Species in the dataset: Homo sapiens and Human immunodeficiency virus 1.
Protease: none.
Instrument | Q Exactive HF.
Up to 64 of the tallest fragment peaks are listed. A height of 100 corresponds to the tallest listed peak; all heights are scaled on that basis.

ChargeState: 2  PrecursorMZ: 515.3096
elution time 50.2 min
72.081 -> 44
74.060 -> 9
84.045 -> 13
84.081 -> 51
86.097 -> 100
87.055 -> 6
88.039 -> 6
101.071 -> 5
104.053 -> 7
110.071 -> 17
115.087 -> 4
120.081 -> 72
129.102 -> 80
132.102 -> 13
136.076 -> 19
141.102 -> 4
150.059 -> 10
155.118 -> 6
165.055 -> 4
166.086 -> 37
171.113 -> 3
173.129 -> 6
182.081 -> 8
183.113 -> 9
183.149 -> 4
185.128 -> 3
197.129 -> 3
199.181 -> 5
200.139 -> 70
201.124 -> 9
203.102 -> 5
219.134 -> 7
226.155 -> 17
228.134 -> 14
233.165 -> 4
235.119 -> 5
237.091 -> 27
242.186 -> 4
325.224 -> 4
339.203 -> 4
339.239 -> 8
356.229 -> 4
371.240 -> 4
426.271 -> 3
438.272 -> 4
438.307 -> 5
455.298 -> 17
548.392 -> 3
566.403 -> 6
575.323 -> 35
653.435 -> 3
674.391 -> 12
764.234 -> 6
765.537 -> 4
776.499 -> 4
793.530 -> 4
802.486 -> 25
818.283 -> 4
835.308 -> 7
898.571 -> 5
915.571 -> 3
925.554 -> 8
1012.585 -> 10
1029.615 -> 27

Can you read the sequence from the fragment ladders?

Neutral mass 1028.605 Da (precursor m/z 515.3096, 2+).

y series (read from the C-terminus; start 19.018, water plus a proton):
y1 150.059: +131.041 = M
y2 237.091: +87.032 = S
y? 575.323: +338.232 = a gap, left open
y? 674.391: +99.068 = V
y? 802.486: +128.095 = K
y? 915.571: +113.085 = L/I
Difference between MH+ and the last y ion: 114.04 = N

Beginning at a proton (1.007), read the b ions from the N-terminus:
b2 228.134: +227.127 = a mass that would fit A + R, or L/I + N, or Q + V
b3 356.229: +128.095 = K
b4 455.298: +99.069 = V
b? 793.530: +338.232 = a gap, left open
Last b ion to MH+ minus water: 218.07 = a mass that would fit A + M(+15.99), or M + S

Sequence with mass gaps: NLKV{338.232}SM. I and L are not distinguished.

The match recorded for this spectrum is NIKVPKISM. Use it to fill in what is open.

PKI accounts for the 338.232 gap (calc. 338.232).
Peptide mass: 1028.605 Da (calculated).

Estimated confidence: 0.99
Ions assigned: Imm-V (72.081), Imm-K-NH3 (84.081), Imm-L/I (86.097), a1 (87.055), Imm-M (104.053), y1 (150.059), internal-IS-CO (173.129), internal-IS-H2O (183.113), internal-VP (197.129), a2 (200.139), internal-IS (201.124), internal-PK (226.155), b2 (228.134), y2 (237.091), internal-IK (242.186), internal-KVP (325.224), b3-NH3 (339.203), internal-PKI (339.239), b3 (356.229), internal-PKIS (426.271), b4-NH3 (438.272), internal-IKVP (438.307), b4 (455.298), y5 (575.323), y6 (674.391), a7 (765.537), b7-NH3 (776.499), b7 (793.530), y7 (802.486), y8 (915.571), precursor (1029.615)